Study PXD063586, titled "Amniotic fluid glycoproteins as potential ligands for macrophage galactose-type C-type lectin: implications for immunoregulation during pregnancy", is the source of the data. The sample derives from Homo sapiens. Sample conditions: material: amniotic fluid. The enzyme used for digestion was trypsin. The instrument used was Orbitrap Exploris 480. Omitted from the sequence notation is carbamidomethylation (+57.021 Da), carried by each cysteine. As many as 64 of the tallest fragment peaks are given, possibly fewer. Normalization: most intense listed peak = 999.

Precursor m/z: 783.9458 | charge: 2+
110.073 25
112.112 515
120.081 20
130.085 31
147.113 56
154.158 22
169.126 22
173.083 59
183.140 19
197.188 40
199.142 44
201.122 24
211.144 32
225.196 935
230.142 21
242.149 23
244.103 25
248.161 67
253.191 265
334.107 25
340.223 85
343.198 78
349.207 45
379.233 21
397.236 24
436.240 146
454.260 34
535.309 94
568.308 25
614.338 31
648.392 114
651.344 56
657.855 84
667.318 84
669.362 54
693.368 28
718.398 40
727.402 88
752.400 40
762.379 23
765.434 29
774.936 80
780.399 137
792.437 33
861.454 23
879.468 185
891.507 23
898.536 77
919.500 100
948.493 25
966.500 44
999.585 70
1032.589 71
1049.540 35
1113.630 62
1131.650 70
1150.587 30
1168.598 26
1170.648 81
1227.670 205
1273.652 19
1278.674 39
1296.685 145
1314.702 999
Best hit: (+26.02)-LLSGGNTLHLVSTTK (low, 55%)
Ion assignments: imm(H) = 110.073, a1 = 112.112, y1-NH3 = 130.085, y1 = 147.113, internal-LS = 201.122, a2 = 225.196, y2 = 248.161, b2 = 253.191, b3 = 340.223, y3 = 349.207, b4-H2O = 379.233, y4 = 436.240, y5 = 535.309, b6 = 568.308, y12²⁺ = 614.338, y6 = 648.392, b7-H2O = 651.344, y13²⁺ = 657.855, b7 = 669.362, precursor-H2O²⁺ = 774.936, a9 = 891.507, y8 = 898.536, b9 = 919.500, y9 = 999.585, b10 = 1032.589, y10 = 1113.630, b11 = 1131.650, y11 = 1170.648, y12 = 1227.670, y13-H2O = 1296.685, y13 = 1314.702